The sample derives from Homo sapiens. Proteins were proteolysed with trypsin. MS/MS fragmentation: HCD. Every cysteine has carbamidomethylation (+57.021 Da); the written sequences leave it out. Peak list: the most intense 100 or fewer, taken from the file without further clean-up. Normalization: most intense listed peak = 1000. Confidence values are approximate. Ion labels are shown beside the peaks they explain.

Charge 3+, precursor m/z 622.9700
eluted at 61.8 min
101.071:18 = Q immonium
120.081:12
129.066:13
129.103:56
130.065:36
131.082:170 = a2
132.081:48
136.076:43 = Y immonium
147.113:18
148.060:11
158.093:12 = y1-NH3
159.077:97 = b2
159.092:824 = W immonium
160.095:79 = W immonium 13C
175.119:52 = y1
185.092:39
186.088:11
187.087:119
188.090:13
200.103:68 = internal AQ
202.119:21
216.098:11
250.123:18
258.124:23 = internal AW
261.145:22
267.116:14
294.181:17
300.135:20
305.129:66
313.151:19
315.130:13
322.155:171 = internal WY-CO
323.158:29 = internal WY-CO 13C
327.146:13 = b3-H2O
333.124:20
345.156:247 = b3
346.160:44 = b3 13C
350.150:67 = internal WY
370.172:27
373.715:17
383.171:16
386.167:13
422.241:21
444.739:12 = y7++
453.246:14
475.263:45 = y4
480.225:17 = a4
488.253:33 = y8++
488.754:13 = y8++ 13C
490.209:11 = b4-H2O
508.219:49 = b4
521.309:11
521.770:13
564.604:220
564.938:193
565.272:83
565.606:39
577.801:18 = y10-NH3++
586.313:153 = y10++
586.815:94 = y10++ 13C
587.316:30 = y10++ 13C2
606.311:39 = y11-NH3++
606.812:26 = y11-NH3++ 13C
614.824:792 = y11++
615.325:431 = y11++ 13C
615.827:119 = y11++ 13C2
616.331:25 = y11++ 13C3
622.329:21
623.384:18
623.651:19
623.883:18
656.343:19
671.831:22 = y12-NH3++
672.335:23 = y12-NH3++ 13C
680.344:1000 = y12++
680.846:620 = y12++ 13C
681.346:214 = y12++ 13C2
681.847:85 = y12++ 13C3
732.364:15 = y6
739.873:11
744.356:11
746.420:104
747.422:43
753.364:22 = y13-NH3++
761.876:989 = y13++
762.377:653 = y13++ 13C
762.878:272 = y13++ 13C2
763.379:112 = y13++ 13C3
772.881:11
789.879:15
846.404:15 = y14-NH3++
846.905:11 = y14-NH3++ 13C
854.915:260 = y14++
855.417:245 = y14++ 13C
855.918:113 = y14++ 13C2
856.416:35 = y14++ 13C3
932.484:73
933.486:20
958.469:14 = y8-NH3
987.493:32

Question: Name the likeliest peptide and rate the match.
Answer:
1. SAWYMGPVSRQEAQTR (0.99)